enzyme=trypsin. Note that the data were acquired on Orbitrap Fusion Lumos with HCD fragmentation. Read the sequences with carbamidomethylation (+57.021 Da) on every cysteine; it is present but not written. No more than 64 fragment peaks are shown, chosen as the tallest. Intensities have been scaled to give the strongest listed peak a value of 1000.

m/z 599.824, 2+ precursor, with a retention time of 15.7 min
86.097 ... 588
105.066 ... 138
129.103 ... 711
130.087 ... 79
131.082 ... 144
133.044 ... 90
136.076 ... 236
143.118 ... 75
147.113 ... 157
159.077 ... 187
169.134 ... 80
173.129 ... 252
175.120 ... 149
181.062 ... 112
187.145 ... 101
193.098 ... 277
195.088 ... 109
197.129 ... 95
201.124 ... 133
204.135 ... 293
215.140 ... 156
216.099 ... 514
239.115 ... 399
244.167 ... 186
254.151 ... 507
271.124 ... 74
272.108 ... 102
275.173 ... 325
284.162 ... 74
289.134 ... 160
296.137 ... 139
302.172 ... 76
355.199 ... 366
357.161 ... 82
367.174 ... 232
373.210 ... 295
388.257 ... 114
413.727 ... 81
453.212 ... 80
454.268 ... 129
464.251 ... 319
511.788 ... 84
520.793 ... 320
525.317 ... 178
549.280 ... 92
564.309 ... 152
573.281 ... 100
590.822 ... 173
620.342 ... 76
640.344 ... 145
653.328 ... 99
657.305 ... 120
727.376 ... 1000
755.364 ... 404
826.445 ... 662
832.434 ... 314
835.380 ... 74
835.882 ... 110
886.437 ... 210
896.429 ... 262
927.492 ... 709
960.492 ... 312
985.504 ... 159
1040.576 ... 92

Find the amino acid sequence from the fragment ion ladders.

Precursor neutral mass is 1197.633 Da (m/z 599.824, charge state 2+).

The y ladder begins at 19.018 (water plus a proton) and is read from the C-terminus:
y1 147.113: +128.095 = K
y2 204.135: +57.022 = G
y3 275.173: +71.038 = A
y4 388.257: +113.084 = L/I
y5 525.317: +137.060 = H
y6 640.344: +115.027 = D
y7 727.376: +87.032 = S
y8 826.445: +99.069 = V
y9 927.492: +101.047 = T
y10 1040.576: +113.084 = L/I
From the final y ion to the full peptide (MH+): 158.06 = a gap (could be A + S, or G + T, in either order)

b series read N-terminus first; origin at a proton (1.007):
b2 159.077: +158.070 = a gap (could be A + S, or G + T, in either order)
b4 373.210: +214.133 = a gap (could be L/I + T, in either order)

What the steps support is {158.070}LTVSDHLAGK; they leave the rest open. Each L may be isoleucine.

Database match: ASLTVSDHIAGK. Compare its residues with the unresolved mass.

158.070 Da is AS, whose residues add up to 158.069.
Total: 1197.635 Da calculated, 1197.633 Da from the precursor.

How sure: 0.99
Peak annotations:
147.11  y1 +K
204.14  y2 +G
275.17  y3 +A
388.26  y4 +I
525.32  y5 +H
640.34  y6 +D
727.38  y7 +S
826.45  y8 +V
413.73  y8++
927.49  y9 +T
464.25  y9++
1040.58  y10 +L
520.79  y10++
564.31  y11++ +S
159.08  b2 +AS
373.21  b4 +LT
129.10  y1-H2O
130.09  y1-NH3
511.79  y10-H2O++
254.15  b3-H2O
355.20  b4-H2O
454.27  b5-H2O
131.08  a2
244.17  a3
590.82  precursor-H2O++
173.13  SL-CO internal
187.15  LT-CO internal
197.13  LT-H2O internal
201.12  SL internal
215.14  LT internal
284.16  SLT-H2O internal
302.17  SLT internal
453.21  SDHI internal
86.10  immonium L/I
Looks chimeric with: THGAPLGGDAFR [z=2] - y1 175.12, b2 239.12, b3 296.14, b4 367.17, y8 832.43, y10 960.49